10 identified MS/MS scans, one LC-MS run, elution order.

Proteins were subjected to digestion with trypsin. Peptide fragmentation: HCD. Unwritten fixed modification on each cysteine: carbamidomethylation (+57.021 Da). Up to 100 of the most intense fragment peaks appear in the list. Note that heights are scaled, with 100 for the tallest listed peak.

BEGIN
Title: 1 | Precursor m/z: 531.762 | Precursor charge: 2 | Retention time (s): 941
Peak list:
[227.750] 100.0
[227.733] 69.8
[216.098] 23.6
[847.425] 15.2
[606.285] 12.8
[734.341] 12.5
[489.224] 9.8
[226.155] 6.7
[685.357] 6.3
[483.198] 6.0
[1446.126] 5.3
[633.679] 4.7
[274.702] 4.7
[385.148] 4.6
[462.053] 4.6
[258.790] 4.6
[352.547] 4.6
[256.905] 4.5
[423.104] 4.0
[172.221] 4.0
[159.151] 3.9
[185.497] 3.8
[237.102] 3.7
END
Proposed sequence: SQLQGSESAR (90%)
Intensity explained: 20% | Bond coverage: 3 of 9
Annotation: 216.10 [b2+], 847.43 [y8+], 606.29 [y6+], 734.34 [y7+]

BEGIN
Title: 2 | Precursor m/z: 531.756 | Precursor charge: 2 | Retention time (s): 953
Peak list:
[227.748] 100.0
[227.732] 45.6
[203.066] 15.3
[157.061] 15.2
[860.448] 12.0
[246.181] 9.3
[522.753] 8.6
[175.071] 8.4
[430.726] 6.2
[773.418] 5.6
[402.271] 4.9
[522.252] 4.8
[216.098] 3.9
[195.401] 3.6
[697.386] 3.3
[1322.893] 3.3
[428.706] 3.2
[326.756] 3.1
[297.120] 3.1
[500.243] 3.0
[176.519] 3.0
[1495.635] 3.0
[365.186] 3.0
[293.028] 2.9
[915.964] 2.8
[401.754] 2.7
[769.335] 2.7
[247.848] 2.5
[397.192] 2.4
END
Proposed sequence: SDSNEQGVVK (90%)
Intensity explained: 25% | Bond coverage: 4 of 9
Annotation: 203.07 [b2+], 860.45 [y8+], 246.18 [y2+], 522.75 [precursor-H2O++], 175.07 [a2+], 430.73 [y8++], 773.42 [y7+], 402.27 [y4+]

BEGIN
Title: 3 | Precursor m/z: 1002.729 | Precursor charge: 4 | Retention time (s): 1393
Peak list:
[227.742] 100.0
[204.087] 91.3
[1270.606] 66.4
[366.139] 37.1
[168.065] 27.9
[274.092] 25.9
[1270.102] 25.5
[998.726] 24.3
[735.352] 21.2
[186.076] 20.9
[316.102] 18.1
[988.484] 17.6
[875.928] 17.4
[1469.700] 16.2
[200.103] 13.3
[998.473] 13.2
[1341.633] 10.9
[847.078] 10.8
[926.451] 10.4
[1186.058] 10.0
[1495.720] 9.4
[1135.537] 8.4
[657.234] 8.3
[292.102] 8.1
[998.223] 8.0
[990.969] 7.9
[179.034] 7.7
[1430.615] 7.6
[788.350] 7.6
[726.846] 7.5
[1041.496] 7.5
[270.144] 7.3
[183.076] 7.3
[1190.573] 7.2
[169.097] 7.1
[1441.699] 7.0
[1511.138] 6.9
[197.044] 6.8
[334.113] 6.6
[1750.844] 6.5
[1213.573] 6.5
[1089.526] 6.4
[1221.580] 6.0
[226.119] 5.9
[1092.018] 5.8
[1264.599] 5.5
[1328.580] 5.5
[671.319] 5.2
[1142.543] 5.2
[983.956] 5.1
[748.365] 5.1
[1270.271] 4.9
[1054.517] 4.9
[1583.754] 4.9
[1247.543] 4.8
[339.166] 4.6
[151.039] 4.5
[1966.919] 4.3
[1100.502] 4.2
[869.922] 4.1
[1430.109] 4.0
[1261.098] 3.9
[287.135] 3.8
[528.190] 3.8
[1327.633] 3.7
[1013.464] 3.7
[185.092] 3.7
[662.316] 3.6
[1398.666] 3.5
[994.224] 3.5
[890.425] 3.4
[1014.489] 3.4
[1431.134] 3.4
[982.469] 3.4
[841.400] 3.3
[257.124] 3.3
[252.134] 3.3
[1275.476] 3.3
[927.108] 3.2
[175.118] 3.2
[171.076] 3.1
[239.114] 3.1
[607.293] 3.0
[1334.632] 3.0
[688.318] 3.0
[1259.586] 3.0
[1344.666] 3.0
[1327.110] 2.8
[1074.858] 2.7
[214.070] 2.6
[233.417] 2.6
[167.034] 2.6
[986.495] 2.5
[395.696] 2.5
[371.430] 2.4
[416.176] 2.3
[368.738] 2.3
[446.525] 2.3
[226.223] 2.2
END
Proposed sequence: AQSEESRPQSLQQPATSTTETPASPAHTTPQTQNTSGR (99%)
Intensity explained: 47% | Bond coverage: 26 of 37
Annotation: 1270.61 [y25++ iso1], 1270.10 [y25++], 998.73 [precursor-NH3++++ iso1], 735.35 [b13++], 988.48 [y9+], 875.93 [y17++], 1469.70 [b13+], 200.10 [b2+], 998.47 [precursor-NH3++++], 1341.63 [b12+], 847.08 [y25+++], 926.45 [y18++], 1186.06 [y23++], 1495.72 [y14+], 1135.54 [y22++], 998.22 [precursor-H2O++++], 990.97 [y19++], 788.35 [b7+], 726.85 [b13-NH3++], 1041.50 [y20++], 270.14 [int PAT], 183.08 [b2-NH3+], 1190.57 [y11+], 1441.70 [a13+], 1750.84 [y17+], 1213.57 [b11+], 1089.53 [y10+], 1221.58 [y24++], 1092.02 [y21++], 671.32 [b12++], 748.37 [y14++], 1270.27 [y36+++], 1100.50 [b10+], 869.92 [b16++], 1261.10 [y25-H2O++], 287.14 [b3+], 528.19 [b5-NH3+], 1327.63 [y12+], 1013.46 [b9+], 662.32 [y6+], 1398.67 [y13+], 1014.49 [b19++], 982.47 [y19-NH3++], 252.13 [int PAT-H2O], 175.12 [y1+], 607.29 [b11++], 1259.59 [b36+++], 416.18 [b4+]

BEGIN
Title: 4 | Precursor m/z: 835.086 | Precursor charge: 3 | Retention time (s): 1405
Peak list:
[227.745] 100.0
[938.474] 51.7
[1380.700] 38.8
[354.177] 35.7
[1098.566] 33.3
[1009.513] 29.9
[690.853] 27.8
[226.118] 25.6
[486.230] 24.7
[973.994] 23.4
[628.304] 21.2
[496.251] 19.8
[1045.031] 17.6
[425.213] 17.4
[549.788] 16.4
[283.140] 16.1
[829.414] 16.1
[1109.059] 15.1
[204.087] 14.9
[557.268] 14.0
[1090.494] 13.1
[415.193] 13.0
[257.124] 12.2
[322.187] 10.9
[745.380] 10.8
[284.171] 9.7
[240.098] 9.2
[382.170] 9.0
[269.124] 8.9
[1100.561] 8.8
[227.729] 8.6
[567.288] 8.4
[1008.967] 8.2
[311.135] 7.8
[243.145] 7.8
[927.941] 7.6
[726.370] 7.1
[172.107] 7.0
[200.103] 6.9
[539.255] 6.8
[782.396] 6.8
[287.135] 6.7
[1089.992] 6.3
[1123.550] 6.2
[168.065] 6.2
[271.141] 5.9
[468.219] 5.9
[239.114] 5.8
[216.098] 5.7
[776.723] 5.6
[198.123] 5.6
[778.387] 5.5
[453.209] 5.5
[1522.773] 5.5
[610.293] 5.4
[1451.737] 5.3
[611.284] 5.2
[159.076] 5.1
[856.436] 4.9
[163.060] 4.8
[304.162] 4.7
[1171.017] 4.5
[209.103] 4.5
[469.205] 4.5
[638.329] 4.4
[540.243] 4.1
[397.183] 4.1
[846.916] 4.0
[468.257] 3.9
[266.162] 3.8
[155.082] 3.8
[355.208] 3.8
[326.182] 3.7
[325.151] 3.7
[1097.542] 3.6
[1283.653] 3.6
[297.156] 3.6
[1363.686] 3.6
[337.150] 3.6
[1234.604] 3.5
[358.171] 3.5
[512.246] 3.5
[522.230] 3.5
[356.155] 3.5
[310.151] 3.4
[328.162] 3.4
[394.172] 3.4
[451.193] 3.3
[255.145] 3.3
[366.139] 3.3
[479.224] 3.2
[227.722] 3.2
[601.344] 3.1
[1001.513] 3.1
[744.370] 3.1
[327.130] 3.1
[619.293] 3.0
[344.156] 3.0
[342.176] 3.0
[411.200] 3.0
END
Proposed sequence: ASQQAAAPQQAAPGQPQQGSFVAHK (99%)
Intensity explained: 64% | Bond coverage: 15 of 24
Annotation: 938.47 [y18++], 1380.70 [y13+], 354.18 [int PQQ], 1098.57 [y10+], 1009.51 [y20++], 690.85 [y13++], 226.12 [int PQ], 486.23 [b5+], 973.99 [y19++], 628.30 [b7+], 496.25 [int PQQAA], 1045.03 [y21++], 425.21 [int APQQ], 549.79 [y10++], 283.14 [int PGQ], 829.41 [precursor-NH3+++], 1109.06 [y22++], 557.27 [b6+], 415.19 [b4+], 257.12 [int QQ], 284.17 [y2+], 269.12 [b3-H2O+], 726.37 [y14++], 172.11 [int QA-CO], 200.10 [int QA], 539.26 [b6-H2O+], 782.40 [y23+++], 287.14 [b3+], 1123.55 [b12+], 271.14 [int QAA], 468.22 [b5-H2O+], 216.10 [int SQ], 198.12 [int PQ-CO], 1522.77 [y15+], 610.29 [b7-H2O+], 1451.74 [y14+], 159.08 [b2+], 856.44 [y8-NH3+], 209.10 [int AH], 469.21 [b5-NH3+], 540.24 [b6-NH3+], 397.18 [b4-H2O+], 266.16 [y2-H2O+], 155.08 [int PG], 355.21 [y3+], 1283.65 [y12+], 297.16 [int APQ], 328.16 [int QQA], 601.34 [y5+], 1001.51 [y9+], 344.16 [int SQQ], 342.18 [int QAAA], 411.20 [int GQPQ]

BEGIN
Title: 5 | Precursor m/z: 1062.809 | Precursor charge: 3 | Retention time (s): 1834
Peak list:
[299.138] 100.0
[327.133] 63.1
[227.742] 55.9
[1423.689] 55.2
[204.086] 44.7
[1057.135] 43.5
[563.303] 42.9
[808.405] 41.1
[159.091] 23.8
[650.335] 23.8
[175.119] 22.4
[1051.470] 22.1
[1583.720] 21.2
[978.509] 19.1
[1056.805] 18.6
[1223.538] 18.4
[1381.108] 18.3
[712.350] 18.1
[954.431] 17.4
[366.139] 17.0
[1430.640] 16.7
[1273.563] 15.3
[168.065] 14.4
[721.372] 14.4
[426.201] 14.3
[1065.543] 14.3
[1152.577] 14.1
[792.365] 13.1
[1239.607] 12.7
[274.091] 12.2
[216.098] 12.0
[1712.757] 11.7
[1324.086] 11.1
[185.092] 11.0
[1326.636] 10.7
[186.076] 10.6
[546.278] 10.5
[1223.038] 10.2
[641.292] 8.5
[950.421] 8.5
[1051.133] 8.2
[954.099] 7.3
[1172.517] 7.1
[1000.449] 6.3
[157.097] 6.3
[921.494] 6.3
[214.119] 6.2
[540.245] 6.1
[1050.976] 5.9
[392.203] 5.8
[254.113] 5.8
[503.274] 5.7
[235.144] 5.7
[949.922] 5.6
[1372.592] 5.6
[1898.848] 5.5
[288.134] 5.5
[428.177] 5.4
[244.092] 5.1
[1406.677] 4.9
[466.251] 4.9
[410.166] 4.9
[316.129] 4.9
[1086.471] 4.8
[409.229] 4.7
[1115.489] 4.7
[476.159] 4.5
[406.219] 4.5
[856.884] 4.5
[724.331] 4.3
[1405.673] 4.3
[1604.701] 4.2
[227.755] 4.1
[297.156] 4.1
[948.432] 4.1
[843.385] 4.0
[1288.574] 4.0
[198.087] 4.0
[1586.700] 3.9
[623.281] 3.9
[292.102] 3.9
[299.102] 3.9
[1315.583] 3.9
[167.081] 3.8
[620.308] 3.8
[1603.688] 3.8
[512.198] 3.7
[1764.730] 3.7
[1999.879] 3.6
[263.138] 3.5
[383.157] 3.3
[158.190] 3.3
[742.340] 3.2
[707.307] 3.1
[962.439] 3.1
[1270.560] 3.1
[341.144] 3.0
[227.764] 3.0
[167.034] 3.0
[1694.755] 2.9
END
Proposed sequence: YYVNTTTNETTWECPSSSSGISASPGPHR (99%)
Intensity explained: 78% | Bond coverage: 26 of 28
Annotation: 299.14 [a2+], 327.13 [b2+], 1423.69 [y15+], 1057.14 [precursor-NH3+++], 563.30 [y5+], 808.41 [y8+], 159.09 [immonium W], 650.34 [y6+], 175.12 [y1+], 1583.72 [y16+], 978.51 [y10+], 1056.81 [precursor-H2O+++], 1223.54 [y23++ iso1], 1381.11 [y26++], 712.35 [y15++], 954.43 [y27+++ iso1], 1430.64 [y27++], 1273.56 [y24++], 721.37 [y7+], 426.20 [b3+], 1065.54 [y11+], 1152.58 [y12+], 792.37 [y16++], 1239.61 [y13+], 216.10 [int NT], 1712.76 [y17+], 1324.09 [y25++], 185.09 [int PS], 1326.64 [y14+], 546.28 [y5-NH3+], 1223.04 [y23++], 641.29 [b5+], 950.42 [y18++ iso1], 954.10 [y27+++], 1172.52 [y22++], 1000.45 [y19++], 157.10 [int PS-CO], 921.49 [y9+], 214.12 [int VN], 540.25 [b4+], 1050.98 [y20++], 392.20 [y3-NH3+], 235.14 [int YV-CO], 949.92 [y18++], 1372.59 [y26-NH3++], 1898.85 [y18+], 288.13 [int TW], 244.09 [int NE], 1406.68 [y15-H2O+ iso1], 466.25 [y4+], 316.13 [int WE], 1086.47 [b9+], 409.23 [y3+], 1115.49 [y21++], 476.16 [int WEC], 856.88 [y17++], 724.33 [b6-H2O+], 1405.67 [y15-H2O+], 1604.70 [b13+ iso1], 843.39 [b7+], 1288.57 [b11+], 198.09 [int NT-H2O], 623.28 [b5-H2O+], 1315.58 [y25-NH3++], 167.08 [int PS-H2O], 620.31 [y13++], 1603.69 [b13+], 1999.88 [y19+], 263.14 [int YV], 742.34 [b6+], 1270.56 [b11-H2O+], 1694.76 [y17-H2O+]

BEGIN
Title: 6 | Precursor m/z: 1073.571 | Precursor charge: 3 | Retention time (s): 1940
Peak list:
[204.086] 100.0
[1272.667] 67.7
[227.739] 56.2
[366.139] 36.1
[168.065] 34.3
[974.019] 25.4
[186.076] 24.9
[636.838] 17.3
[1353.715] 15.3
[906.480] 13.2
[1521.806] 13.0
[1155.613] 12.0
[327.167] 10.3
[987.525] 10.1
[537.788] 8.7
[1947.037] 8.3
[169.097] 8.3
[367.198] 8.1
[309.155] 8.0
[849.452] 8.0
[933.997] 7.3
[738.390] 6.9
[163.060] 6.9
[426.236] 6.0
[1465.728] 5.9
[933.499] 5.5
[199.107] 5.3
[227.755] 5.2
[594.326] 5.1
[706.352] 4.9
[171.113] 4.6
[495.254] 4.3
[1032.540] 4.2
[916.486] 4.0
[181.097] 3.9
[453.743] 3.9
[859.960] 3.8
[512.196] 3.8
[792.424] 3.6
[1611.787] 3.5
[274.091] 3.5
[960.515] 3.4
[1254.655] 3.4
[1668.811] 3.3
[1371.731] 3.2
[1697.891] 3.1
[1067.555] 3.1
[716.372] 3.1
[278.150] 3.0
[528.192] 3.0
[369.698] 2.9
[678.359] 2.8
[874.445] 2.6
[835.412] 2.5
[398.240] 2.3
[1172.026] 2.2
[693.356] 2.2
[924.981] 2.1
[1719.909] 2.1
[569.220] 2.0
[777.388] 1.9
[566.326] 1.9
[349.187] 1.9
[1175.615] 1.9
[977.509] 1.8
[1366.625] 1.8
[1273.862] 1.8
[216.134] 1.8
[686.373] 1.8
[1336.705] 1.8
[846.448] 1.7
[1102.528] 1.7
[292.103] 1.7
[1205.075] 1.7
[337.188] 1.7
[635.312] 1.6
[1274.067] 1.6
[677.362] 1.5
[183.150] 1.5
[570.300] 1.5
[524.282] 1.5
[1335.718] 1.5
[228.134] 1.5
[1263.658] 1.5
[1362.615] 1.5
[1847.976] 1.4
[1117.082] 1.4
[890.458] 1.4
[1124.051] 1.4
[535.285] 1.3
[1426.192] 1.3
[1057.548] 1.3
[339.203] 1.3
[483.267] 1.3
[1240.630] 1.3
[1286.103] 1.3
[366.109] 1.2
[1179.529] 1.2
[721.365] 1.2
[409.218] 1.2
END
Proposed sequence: APLPPSGPAQAPAPTPAPTQVPTPAPAPASGPGPR (90%)
Intensity explained: 41% | Bond coverage: 16 of 34
Annotation: 1272.67 [y14+], 636.84 [y14++], 1353.72 [b15+], 906.48 [y10+], 1521.81 [b17+], 1155.61 [b13+], 327.17 [int PTQ], 987.53 [b11+], 537.79 [y12++], 1947.04 [b21+], 169.10 [b2+], 367.20 [int PAPT], 309.16 [int GPGP], 849.45 [y18++], 934.00 [y20++ iso1], 738.39 [y8+], 426.24 [int PTQV], 933.50 [y20++], 594.33 [int PAPTQV], 495.25 [int PAPTQ], 1032.54 [y22++], 916.49 [b10+], 453.74 [y10++], 1254.66 [y14-H2O+], 1371.73 [y15+], 1697.89 [y18+], 369.70 [y8++], 924.98 [y20-NH3++], 1719.91 [b19+], 1175.62 [y13+], 977.51 [y11+], 686.37 [y15++], 337.19 [int APAP], 677.36 [y15-H2O++], 570.30 [y6+], 1847.98 [b20+], 535.29 [int PAPTPA], 1057.55 [y12-NH3+], 483.27 [y5+], 721.37 [y8-NH3+], 409.22 [y4-NH3+]

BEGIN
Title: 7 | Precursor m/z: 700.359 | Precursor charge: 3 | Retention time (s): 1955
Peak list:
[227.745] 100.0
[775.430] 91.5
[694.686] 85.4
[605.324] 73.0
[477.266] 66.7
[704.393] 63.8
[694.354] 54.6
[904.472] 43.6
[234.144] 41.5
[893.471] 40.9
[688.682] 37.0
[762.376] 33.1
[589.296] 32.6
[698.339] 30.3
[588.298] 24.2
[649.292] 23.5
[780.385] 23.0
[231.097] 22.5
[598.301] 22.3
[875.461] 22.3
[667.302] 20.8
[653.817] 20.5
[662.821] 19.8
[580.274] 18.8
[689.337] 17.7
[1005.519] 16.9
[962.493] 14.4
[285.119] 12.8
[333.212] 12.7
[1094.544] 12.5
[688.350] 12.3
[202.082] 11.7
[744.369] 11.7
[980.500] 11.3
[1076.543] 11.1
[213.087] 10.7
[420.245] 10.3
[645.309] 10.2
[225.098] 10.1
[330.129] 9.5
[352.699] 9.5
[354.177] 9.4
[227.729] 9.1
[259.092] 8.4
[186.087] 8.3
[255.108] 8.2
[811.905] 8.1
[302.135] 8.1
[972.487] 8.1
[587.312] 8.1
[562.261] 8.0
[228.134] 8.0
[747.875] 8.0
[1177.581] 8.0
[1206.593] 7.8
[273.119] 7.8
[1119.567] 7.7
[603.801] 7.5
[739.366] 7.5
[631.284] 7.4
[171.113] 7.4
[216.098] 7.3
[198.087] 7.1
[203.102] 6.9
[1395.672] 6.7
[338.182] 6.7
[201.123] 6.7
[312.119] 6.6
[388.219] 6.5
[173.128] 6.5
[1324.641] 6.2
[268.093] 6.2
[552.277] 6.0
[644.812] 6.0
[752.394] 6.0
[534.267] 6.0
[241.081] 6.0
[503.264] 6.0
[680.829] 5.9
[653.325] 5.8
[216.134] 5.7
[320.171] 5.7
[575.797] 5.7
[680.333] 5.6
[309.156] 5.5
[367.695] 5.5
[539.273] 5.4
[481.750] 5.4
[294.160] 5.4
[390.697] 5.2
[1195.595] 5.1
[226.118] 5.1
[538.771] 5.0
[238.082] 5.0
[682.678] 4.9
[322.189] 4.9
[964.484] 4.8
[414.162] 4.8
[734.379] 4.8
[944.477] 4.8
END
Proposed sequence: EEALHSIISNTEAVQGSVSK (99%)
Intensity explained: 80% | Bond coverage: 16 of 19
Annotation: 775.43 [y8+], 694.69 [precursor-NH3+++], 605.32 [y6+], 477.27 [y5+], 704.39 [y7+], 694.35 [precursor-H2O+++], 904.47 [y9+], 234.14 [y2+], 893.47 [b8+], 762.38 [b7-H2O+], 589.30 [b11-H2O++], 698.34 [b13++], 588.30 [y6-NH3+], 649.29 [b6-H2O+], 780.39 [b7+], 231.10 [a2+], 598.30 [b11++], 875.46 [b8-H2O+], 667.30 [b6+], 653.82 [b12-H2O++], 662.82 [b12++], 580.27 [b5+], 689.34 [b13-H2O++], 1005.52 [y10+], 962.49 [b9-H2O+], 333.21 [y3+], 1094.54 [b10+], 202.08 [int SN], 980.50 [b9+], 1076.54 [b10-H2O+], 420.25 [y4+], 225.10 [int HS], 330.13 [b3+], 352.70 [y7++], 259.09 [b2+], 186.09 [int QG], 255.11 [int QGS-H2O], 811.91 [b15++], 302.14 [a3+], 587.31 [y6-H2O+], 562.26 [b5-H2O+], 228.13 [int VQ], 747.88 [b14++], 1177.58 [b11-H2O+], 1206.59 [y12+], 273.12 [int QGS], 1119.57 [y11+], 603.80 [y12++], 739.37 [b14-NH3++], 171.11 [int AV], 216.10 [int NT], 198.09 [int NT-H2O], 1395.67 [b13+], 338.18 [int LHS], 201.12 [int SI], 312.12 [b3-H2O+], 388.22 [y8++], 173.13 [int SI-CO], 1324.64 [b12+], 552.28 [a5+], 752.39 [a7+], 241.08 [b2-H2O+], 503.26 [y10++], 216.13 [y2-H2O+], 320.17 [int LHS-H2O], 539.27 [b10-H2O++ iso1], 481.75 [b9-H2O++], 294.16 [y6-H2O++], 390.70 [b7++], 1195.60 [b11+], 538.77 [b10-H2O++], 322.19 [int ALH]

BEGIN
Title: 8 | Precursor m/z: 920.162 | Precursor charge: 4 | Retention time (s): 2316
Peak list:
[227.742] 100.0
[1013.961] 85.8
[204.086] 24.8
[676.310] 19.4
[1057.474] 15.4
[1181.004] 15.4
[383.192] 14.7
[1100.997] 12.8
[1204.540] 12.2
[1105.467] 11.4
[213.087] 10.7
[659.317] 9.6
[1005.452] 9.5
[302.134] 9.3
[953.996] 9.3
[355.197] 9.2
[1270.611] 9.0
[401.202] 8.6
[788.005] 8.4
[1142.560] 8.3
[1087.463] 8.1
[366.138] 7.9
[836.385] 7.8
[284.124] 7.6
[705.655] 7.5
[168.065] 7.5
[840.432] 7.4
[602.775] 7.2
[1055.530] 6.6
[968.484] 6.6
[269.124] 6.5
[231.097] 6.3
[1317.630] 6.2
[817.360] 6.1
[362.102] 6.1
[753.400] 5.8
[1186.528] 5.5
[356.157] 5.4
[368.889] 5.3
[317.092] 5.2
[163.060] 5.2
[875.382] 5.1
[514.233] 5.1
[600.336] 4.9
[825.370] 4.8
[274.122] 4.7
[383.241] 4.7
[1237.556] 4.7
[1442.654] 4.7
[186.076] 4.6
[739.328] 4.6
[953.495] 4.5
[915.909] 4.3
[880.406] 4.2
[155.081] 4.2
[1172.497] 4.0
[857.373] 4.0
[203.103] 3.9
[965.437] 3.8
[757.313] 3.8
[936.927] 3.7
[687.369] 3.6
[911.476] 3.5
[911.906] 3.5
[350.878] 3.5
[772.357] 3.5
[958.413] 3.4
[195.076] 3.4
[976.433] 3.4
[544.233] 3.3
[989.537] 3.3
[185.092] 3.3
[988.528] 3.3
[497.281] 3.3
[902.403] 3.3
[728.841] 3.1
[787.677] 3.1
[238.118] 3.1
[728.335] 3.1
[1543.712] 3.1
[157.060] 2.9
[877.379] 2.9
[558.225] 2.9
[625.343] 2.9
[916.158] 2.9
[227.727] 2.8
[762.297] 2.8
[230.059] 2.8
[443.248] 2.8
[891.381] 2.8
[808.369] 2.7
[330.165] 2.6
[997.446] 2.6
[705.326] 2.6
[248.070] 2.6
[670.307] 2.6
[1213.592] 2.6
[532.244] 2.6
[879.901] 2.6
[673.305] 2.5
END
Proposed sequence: ETAVMDDLTEVLCSSPGNSGATGDGASSGASGAQNHVK (99%)
Intensity explained: 61% | Bond coverage: 30 of 37
Annotation: 1013.96 [y23++], 676.31 [y23+++], 1057.47 [y24++], 1181.00 [y26++], 383.19 [b4-H2O+], 1101.00 [y25++], 1204.54 [b11+], 1105.47 [b10+], 213.09 [b2-H2O+], 1005.45 [y23-NH3++], 302.13 [b3+], 1270.61 [y14+], 401.20 [b4+], 788.01 [y26+++ iso1], 1142.56 [y12+], 1087.46 [b10-H2O+], 836.39 [y19++], 284.12 [b3-H2O+], 840.43 [y8+], 1055.53 [y11+], 968.48 [y10+], 269.12 [int PGN], 231.10 [b2+], 1317.63 [b12+], 362.10 [int MDD], 753.40 [y7+], 1186.53 [b11-H2O+], 356.16 [int SPGN], 875.38 [b8+], 514.23 [b5-H2O+], 825.37 [y27+++], 274.12 [int LC], 383.24 [y3+], 1237.56 [y27++], 1442.65 [y16+], 915.91 [precursor-NH3++++], 880.41 [y20++ iso1], 155.08 [int PG], 1172.50 [y26-NH3++], 857.37 [b8-H2O+], 203.10 [a2+], 965.44 [y22++], 936.93 [y21++], 911.48 [y9+], 772.36 [y17++], 958.41 [b9-H2O+], 976.43 [b9+], 185.09 [int SP], 497.28 [y4+], 787.68 [y26+++], 1543.71 [y17+], 625.34 [y5+], 916.16 [precursor-NH3++++ iso1], 762.30 [b7+], 230.06 [int CS-H2O], 443.25 [int LTEV], 330.17 [int DLT], 705.33 [y24+++], 248.07 [int CS], 1213.59 [y13+], 532.24 [b5+], 879.90 [y20++]

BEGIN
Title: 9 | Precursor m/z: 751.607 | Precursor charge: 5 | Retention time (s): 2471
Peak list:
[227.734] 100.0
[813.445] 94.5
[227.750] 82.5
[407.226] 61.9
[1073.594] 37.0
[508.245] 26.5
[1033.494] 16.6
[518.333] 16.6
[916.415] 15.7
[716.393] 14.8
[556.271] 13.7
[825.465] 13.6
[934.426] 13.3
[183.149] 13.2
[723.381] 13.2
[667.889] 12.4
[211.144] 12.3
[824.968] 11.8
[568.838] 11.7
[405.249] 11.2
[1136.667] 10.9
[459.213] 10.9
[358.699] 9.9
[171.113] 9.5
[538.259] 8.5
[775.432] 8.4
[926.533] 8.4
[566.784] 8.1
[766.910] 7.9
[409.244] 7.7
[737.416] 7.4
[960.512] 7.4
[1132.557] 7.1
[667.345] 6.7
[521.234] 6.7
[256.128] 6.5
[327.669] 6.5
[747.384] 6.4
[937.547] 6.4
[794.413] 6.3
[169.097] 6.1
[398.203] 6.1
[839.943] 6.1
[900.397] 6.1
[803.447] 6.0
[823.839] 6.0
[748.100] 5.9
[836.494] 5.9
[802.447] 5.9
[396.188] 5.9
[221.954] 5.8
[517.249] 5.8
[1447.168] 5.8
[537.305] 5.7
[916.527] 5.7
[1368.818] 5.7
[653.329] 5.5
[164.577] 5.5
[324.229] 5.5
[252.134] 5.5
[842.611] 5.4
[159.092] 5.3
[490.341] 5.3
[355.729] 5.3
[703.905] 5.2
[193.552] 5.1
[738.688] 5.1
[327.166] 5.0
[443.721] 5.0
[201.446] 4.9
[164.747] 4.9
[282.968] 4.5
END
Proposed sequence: ASPATQPPPLLPPSNPGPDATVVGSAPTPLLPPSATAAAK (90%)
Intensity explained: 44% | Bond coverage: 13 of 39
Annotation: 813.45 [y9+], 407.23 [y9++], 1073.59 [b11+], 518.33 [int PPPLL], 716.39 [y8+], 556.27 [b6+], 825.47 [y18++ iso1], 667.89 [y14++], 824.97 [y18++], 568.84 [y12++], 405.25 [int PPPL], 1136.67 [y12+], 358.70 [y8++], 538.26 [b6-H2O+], 775.43 [y17++], 926.53 [y10+], 766.91 [y17-NH3++], 409.24 [int PTPL], 960.51 [b10+], 256.13 [b3+], 398.20 [int PATQ], 396.19 [int PPSN], 653.33 [b7+], 324.23 [int PLL], 252.13 [int PGP], 327.17 [b4+]

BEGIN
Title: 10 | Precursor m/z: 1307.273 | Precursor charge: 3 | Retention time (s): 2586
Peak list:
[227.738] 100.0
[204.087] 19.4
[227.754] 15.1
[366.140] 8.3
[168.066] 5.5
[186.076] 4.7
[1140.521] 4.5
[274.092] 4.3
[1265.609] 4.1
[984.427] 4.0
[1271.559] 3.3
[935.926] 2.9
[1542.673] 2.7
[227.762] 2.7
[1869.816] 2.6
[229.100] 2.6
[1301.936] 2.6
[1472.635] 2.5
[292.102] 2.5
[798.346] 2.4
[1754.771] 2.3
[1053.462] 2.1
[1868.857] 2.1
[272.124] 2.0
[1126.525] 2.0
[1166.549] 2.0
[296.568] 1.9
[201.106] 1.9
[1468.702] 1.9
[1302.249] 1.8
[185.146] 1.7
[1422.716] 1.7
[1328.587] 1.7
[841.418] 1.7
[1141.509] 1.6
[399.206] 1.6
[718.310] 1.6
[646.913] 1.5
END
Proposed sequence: VQAEHSESGQLVGVDLNTGEPMVAAEMGVWDNYCVK (90%)
Intensity explained: 14% | Bond coverage: 9 of 35
Annotation: 1140.52 [y9+], 1265.61 [b12+], 984.43 [y7+], 1271.56 [y10+], 1542.67 [y13+], 1869.82 [y16+], 798.35 [y6+], 1754.77 [y15-H2O+], 1053.46 [b10+], 1166.55 [b11+], 1468.70 [b29++]